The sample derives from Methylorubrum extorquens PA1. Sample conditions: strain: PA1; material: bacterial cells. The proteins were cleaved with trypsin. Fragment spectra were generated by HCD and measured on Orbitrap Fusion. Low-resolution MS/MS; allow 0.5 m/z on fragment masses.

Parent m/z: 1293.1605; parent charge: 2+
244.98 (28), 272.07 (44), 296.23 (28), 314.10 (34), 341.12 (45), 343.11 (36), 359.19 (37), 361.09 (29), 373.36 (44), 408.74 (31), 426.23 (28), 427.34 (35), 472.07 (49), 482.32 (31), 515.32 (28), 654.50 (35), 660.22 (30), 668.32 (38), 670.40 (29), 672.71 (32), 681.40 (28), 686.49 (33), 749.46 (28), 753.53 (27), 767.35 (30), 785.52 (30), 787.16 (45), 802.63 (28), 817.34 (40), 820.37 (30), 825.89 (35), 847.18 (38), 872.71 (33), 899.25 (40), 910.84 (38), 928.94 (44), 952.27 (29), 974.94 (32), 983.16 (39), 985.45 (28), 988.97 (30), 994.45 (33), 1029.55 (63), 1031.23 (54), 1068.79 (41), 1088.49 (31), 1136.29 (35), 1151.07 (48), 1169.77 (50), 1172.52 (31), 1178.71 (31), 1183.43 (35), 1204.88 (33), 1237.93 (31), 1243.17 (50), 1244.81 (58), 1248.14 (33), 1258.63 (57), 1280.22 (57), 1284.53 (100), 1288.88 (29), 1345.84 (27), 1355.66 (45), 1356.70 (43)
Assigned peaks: y6 (670.40); y11 (1169.77); y13 +GE (1355.66); b4 (373.36); b7 +SLL (686.49); b8 +V (785.52); b8-H2O (767.35); p-H2O^2 (1284.53); y13 M+1 (1356.70)
Proposed sequence: ATAESLLVQAFVGEAVETVTHEGAR
How sure: very likely
Formula: C112H181N31O39
Theoretical neutral mass: 2584.3133 Da
Matched intensity: 17%
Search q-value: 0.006
Order not shown by the fragments: A1-E4, S5-L7, Q9-V12, G13-E14, A15-V19, T20-R25